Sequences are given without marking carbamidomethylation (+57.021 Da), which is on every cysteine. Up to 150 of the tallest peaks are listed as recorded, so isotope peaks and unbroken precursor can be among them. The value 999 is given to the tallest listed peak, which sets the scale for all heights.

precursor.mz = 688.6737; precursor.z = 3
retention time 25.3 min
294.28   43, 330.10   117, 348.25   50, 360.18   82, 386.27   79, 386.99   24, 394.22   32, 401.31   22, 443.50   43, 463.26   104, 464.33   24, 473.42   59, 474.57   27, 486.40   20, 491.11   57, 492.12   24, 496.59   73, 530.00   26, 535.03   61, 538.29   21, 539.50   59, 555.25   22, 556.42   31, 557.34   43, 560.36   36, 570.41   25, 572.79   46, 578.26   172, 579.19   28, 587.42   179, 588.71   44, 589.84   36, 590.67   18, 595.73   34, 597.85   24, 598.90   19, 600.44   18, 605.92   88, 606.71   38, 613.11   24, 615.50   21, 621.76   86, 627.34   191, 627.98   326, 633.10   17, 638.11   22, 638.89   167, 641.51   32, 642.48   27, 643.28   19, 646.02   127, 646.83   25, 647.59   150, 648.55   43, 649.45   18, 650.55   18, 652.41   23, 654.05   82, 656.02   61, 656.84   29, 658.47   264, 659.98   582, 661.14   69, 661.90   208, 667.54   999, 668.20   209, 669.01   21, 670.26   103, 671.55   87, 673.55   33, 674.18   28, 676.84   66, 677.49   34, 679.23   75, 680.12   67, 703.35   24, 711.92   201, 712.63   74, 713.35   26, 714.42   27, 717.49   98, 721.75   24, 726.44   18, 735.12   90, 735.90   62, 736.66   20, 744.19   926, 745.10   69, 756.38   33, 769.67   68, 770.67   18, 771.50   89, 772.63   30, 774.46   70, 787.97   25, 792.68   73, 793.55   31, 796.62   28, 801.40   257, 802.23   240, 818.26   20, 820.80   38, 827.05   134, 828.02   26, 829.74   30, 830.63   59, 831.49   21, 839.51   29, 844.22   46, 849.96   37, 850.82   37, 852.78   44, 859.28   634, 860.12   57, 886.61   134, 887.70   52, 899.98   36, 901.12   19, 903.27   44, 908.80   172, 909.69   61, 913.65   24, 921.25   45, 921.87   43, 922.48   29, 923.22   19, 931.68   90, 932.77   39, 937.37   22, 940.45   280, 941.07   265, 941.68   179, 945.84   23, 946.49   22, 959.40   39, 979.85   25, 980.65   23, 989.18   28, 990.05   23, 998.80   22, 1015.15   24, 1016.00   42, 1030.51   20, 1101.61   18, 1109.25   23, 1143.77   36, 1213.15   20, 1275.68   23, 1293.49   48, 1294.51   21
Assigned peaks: {"348.25": "b3", "360.18": "y3", "463.26": "b4", "464.33": "b4 M+1", "473.42": "y4", "578.26": "b5", "579.19": "b5 M+1", "587.42": "y5", "627.34": "y16^3", "646.02": "y11^2", "647.59": "b11^2", "658.47": "y6", "659.98": "y17^3", "735.12": "y13-18^2", "744.19": "y13^2", "756.38": "b7-18", "771.50": "y7", "772.63": "y7 M+1", "774.46": "b7", "801.40": "y14^2", "859.28": "y15^2", "886.61": "y8", "887.70": "y8 M+1", "931.68": "y16-18^2", "940.45": "y16^2", "1143.77": "y10"}
Best candidate: SPYDDPVM[+15.9949]KEDIANLGKR
Match confidence: 99%
Mods: oxidation on M8
Precursor mass error: -0.0 ppm
Intensity explained: 39%
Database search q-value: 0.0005

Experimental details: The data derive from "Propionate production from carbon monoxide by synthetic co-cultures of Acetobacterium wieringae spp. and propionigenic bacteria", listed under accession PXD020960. The study covers Acetobacterium wieringae and Anaerotignum neopropionicum DSM 3847. Sample details: strain: Acetobacterium wieringae strain JM + Anaerotignum neopropionicum DSM 3847; material: cell pellet; treatment: carbon monoxide with 20 mM acetate; medium: basal medium with 1 mM formate, 0.1 g/L yeast extract, 20 mM acetate, CO/N2/CO2 (50:30:20) headspace; time: day 15; extract: SDS lysate, in-gel trypsin digest; fraction: gel slice 3. Cleavage enzyme: trypsin. Fragmentation was carried out by CID, with LTQ Orbitrap as the instrument. The fragment scans are low resolution (about ±0.5 m/z).